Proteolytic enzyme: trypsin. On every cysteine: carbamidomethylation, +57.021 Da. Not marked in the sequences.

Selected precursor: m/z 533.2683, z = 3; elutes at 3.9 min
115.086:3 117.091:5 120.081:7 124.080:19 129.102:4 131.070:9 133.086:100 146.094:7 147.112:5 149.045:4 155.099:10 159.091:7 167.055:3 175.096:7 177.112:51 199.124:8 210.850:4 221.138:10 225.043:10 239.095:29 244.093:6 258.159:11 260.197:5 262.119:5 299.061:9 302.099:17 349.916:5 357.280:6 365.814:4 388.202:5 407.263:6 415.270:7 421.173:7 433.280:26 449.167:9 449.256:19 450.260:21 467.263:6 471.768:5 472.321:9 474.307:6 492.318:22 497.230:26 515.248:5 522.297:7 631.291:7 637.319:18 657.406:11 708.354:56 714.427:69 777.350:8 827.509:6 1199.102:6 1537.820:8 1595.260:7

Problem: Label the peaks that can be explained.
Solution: 147.112 (y(1)) | 260.197 (y(2)) | 407.263 (y(3)) | 522.297 (y(4)) | 637.319 (y(5)) | 708.354 (y(6)) | 777.350 (b(6)) | 129.102 (y(1)-18) | 631.291 (b(5)-17) | 258.159 (a(2)) | 120.081 (Imm-F) | 159.091 (Imm-W)

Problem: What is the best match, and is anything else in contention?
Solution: WVTFNEIADDFLK (near certain)

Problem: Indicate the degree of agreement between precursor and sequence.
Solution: Error in ppm: +0.4 (calculated m/z 533.2681).

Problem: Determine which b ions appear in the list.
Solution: b6.

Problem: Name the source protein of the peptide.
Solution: Peptidoglycan deacetylase (pgdA, O25080, Helicobacter pylori), residues 275 to 287.

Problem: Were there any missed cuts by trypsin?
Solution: Missed sites: 0.